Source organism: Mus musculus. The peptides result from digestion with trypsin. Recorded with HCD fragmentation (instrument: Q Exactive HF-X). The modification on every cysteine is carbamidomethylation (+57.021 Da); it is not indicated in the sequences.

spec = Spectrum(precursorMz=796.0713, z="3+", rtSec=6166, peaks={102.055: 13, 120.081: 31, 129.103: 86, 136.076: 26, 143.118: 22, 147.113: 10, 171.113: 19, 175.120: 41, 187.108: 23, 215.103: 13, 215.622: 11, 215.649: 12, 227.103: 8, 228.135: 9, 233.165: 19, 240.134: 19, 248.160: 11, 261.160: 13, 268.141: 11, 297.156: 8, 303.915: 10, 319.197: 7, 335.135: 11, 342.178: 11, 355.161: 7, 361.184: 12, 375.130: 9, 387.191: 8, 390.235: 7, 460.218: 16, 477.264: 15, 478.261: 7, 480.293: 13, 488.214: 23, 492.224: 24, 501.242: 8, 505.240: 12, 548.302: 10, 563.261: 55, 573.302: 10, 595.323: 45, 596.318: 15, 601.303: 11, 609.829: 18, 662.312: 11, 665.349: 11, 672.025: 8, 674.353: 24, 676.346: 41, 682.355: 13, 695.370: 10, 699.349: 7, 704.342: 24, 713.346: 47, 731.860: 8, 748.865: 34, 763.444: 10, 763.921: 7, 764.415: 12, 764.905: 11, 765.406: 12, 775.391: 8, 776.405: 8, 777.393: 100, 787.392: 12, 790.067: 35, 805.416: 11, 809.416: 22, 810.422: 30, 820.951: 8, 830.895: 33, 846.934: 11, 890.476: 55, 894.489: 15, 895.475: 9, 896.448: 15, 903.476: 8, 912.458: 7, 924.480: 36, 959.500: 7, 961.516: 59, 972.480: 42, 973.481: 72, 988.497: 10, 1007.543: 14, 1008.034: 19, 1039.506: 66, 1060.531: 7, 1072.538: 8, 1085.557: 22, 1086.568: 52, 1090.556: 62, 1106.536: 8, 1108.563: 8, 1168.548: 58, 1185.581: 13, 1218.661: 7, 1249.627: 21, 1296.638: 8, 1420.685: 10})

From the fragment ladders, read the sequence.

Neutral mass 2385.192 Da (precursor m/z 796.0713, 3+).

y-ion series, C-terminus onward, starting at 19.018 (water plus a proton):
y1 175.120: +156.102 = R
y ion 361.184: +186.064 = a gap consistent with W, or A + D, or E + G
y ion 492.224: +131.040 = M
y ion 563.261: +71.037 = A
y ion 676.346: +113.085 = L/I
y ion 777.393: +101.047 = T
y ion 890.476: +113.083 = L/I
y ion 961.516: +71.040 = A
y ion 1090.556: +129.040 = E
y ion 1218.661: +128.105 = K
What is left from the last y ion to MH+: 1167.54 = a gap (residues unknown)

The b-ion series, read from the N-terminus, with a start of 1.007 (one proton):
b ion 268.141: +267.134 = a gap (residues unknown)
b ion 480.293: +212.152 = a gap consistent with L/I + V
b ion 595.323: +115.030 = D
b ion 682.355: +87.032 = S
b ion 924.480: +242.125 = a gap consistent with E + L/I, or K + N
b ion 1039.506: +115.026 = D
b ion 1168.548: +129.042 = E
b ion 1296.638: +128.090 = K

So far the sequence reads [gap 267.134][gap 212.152]DS[gap 242.125]DEKEALTLAM[gap 186.064]R, with masses in place of the unread parts. Each L may be isoleucine.

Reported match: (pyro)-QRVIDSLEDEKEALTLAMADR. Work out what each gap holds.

267.134 = (pyro)-QR (calculated 267.133)
212.152 = VI (calculated 212.152)
242.125 = LE (calculated 242.127)
186.064 = AD (calculated 186.064)
The whole peptide comes to 2385.185 Da, against 2385.192 measured.

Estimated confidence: 99%
Matched peaks: 102.06 (imm E), 175.12 (y1), 268.14 (b2), 361.18 (y3), 387.19 (internal EKE), 480.29 (b4), 492.22 (y4), 563.26 (y5), 595.32 (b5), 609.83 (y11^2+), 665.35 (y12-H2O^2+), 674.35 (y12^2+), 676.35 (y6), 682.36 (b6), 704.34 (b12-H2O^2+), 713.35 (b12^2+), 731.86 (y13^2+), 748.87 (b13^2+), 777.39 (y7), 790.07 (precursor-H2O^3+), 805.42 (b14^2+), 846.93 (b15-H2O^2+), 890.48 (y8), 896.45 (y16^2+), 903.48 (b16-H2O^2+), 924.48 (b8), 961.52 (y9), 1039.51 (b9), 1072.54 (y10-H2O), 1090.56 (y10), 1106.54 (b20^2+), 1168.55 (b10), 1218.66 (y11), 1296.64 (b11)